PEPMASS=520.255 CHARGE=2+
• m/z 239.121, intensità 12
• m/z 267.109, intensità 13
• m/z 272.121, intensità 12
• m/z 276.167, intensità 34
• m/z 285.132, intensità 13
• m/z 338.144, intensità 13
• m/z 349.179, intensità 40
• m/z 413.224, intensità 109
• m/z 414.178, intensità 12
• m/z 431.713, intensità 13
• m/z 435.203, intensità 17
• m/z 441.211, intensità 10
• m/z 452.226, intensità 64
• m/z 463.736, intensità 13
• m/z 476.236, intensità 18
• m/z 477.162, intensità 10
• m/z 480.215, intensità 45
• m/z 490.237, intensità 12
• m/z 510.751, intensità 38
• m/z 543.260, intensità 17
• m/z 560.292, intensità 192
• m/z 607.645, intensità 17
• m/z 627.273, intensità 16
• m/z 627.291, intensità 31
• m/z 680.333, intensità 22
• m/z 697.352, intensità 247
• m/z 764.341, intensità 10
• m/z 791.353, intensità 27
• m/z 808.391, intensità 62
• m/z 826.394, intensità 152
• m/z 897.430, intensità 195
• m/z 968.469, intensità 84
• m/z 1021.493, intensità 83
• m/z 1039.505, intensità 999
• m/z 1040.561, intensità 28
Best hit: AAAEHFHTR (almost certain, 99%)
Modifications: none | Formula: C45H66N16O13 | Explained intensity: 87% | Backbone bonds with an ion: 7 of 8 | Protein match: TIGR01777 family protein (Amuc_1176, B2URB6) | Protein's organism: Akkermansia muciniphila | Order not shown by the fragments: T8-R9
Peak labels:
267.109 → internal EH
272.121 → internal AAE
276.167 → y2
285.132 → internal HF
338.144 → internal AEH
349.179 → y5++
413.224 → y3
414.178 → internal EHF
452.226 → a5
480.215 → b5
543.260 → y4-NH3
560.292 → y4
627.291 → b6
697.352 → y5
764.341 → b7
808.391 → y6-H2O
826.394 → y6
897.430 → y7
968.469 → y8
1039.505 → precursor

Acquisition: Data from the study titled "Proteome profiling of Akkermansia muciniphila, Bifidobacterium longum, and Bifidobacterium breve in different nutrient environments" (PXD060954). Taxon: Akkermansia muciniphila ATCC BAA-835. Recorded for this sample: strain: ATCC BAA-835; treatment: monoculture; medium: BHI base medium; material: cell pellet; time: 24 h. Digestion was done with trypsin. Source instrument: timsTOF Pro.